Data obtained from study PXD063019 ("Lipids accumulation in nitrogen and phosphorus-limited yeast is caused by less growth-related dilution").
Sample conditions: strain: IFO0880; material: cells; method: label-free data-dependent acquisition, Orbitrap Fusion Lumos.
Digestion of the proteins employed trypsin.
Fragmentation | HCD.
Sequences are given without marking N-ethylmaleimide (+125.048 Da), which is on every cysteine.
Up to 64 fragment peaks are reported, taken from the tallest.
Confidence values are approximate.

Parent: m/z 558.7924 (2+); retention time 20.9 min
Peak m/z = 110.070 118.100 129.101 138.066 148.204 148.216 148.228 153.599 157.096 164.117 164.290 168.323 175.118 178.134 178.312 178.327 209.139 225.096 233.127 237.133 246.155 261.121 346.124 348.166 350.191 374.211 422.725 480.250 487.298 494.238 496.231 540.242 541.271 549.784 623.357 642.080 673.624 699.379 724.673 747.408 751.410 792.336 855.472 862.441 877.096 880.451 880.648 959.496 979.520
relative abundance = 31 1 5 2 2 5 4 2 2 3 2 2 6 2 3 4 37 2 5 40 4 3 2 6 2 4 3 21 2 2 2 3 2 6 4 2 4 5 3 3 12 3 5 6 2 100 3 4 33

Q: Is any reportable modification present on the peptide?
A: No.

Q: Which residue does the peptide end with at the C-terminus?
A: Arginine, i.e. R.

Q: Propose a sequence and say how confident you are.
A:
1) HVEQTYIAR 99%

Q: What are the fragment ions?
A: imm(H) = 110.070; y1 = 175.118; a2 = 209.139; b2 = 237.133; y2 = 246.155; b3-H2O = 348.166; b4 = 494.238; precursor-H2O²⁺ = 549.784; y5 = 623.357; y6 = 751.410; y7-H2O = 862.441; y7 = 880.451; y8 = 979.520

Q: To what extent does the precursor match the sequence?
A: The theoretical value, m/z 558.7935, yields a relative error of -1.9 ppm.

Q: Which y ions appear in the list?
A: y1, y2, y5, y6, y7 and y8.

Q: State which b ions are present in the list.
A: b2 and b4.